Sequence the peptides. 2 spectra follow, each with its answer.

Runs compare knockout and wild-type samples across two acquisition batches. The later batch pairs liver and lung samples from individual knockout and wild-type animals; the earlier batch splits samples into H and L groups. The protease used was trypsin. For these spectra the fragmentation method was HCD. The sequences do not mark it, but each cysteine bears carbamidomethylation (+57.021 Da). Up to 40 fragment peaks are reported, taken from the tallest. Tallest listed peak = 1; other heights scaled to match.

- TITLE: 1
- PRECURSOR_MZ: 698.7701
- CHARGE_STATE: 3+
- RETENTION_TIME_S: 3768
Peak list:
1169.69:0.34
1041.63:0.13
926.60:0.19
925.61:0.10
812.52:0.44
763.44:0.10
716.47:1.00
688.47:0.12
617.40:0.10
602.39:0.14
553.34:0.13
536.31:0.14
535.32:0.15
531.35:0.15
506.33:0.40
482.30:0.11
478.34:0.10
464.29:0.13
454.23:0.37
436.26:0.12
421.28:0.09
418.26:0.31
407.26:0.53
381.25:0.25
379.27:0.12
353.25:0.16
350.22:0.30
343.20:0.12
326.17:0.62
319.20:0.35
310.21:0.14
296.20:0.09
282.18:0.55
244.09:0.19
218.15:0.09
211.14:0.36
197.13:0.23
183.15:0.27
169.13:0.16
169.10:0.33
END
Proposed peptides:
1) VPLPVPLPLDQIIPAIVTAK: firm
Modifications: none
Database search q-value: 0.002
What each peak is: 716.47 = b7+, 326.17 = int. PLD, 282.18 = int. IPA, 407.26 = b4+, 812.52 = y8+, 506.33 = b5+, 454.23 = int. PLDQ, 211.14 = int. PL, 319.20 = y3+, 1169.69 = b11+, 169.10 = int. PA, 418.26 = y4+, 350.22 = y7++, 183.15 = int. PL-CO, 381.25 = int. PAIV, 197.13 = b2+, 244.09 = int. DQ, 926.60 = b9+, 169.13 = a2+, 531.35 = y5+, 310.21 = b3+, 602.39 = y6+, 1041.63 = b10+, 553.34 = int. PAIVTA, 379.27 = a4+, 688.47 = a7+, 482.30 = int. PAIVT, 925.61 = y9+, 218.15 = y2+, 421.28 = int. PLPL

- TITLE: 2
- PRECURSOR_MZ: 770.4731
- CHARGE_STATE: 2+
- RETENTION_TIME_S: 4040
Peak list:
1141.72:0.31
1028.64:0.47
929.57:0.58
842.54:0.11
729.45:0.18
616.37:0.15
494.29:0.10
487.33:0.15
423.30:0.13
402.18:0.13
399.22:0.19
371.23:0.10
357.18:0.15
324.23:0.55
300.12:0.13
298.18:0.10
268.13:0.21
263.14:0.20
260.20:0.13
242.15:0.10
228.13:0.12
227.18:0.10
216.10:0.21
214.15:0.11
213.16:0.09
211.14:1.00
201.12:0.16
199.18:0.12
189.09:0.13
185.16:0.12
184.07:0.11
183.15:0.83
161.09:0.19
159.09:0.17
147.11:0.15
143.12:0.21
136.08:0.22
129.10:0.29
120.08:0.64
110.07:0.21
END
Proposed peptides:
1) TSPLLVSLIENILK: firm
Modifications: none
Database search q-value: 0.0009
What each peak is: 929.57 = y8+, 324.23 = int. PLL, 1028.64 = y9+, 1141.72 = y10+, 129.10 = y1-H2O+, 268.13 = b3-H2O+, 399.22 = b4+, 161.09 = a2+, 729.45 = y6+, 487.33 = y4+, 147.11 = y1+, 357.18 = int. IEN, 616.37 = y5+, 260.20 = y2+, 189.09 = b2+, 423.30 = int. PLLV, 842.54 = y7+, 298.18 = int. SPL, 494.29 = b5-H2O+, 371.23 = a4+